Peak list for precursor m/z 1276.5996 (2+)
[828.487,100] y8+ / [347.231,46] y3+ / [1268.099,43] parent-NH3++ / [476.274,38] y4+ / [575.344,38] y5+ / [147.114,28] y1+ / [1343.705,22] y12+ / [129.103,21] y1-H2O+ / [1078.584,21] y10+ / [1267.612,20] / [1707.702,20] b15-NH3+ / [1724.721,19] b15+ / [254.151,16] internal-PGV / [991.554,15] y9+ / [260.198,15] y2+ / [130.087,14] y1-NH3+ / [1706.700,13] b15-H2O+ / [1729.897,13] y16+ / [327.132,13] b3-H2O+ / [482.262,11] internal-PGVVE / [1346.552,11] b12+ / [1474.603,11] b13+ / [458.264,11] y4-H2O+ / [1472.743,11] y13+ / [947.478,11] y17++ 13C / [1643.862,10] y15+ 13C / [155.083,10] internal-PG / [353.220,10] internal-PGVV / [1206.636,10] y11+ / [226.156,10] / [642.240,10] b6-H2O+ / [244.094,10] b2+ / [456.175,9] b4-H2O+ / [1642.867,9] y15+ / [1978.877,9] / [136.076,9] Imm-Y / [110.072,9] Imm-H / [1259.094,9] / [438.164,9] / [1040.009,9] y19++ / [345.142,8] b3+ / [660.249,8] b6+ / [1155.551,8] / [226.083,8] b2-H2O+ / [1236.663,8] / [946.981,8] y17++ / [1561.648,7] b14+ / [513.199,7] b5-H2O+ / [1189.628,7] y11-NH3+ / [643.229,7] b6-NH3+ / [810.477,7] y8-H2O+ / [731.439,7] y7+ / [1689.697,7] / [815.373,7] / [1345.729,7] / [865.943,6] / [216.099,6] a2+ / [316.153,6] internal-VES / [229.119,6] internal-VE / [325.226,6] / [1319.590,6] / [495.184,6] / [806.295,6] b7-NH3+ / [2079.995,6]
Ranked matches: {"ENTEGEYSGLEHQSYPGVVESLK": 0.99}
Formula: C110H166N28O42 | Monoisotopic mass: 2551.1714 Da | Precursor error: +5.2 ppm | Explained intensity: 86% | Bonds covered: 18 of 22 | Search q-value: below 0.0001 | Source protein: Isocitrate dehydrogenase [NAD] subunit 1, mitochondrial (IDH1, A0A1D8PEM5) | Position in protein: 148-170 | Species: Candida albicans | Neutral mass: 2551.185 Da | Residues whose order the peaks leave open: E1-N2, G5-E6, G9-L10, G17-V18

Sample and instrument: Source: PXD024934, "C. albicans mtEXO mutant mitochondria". The biological material was derived from Candida albicans. The sample: material: isolated mitochondria; extract: FASP trypsin digest. Proteolysis: trypsin. The instrument was LTQ Orbitrap Elite, and the fragmentation method was HCD.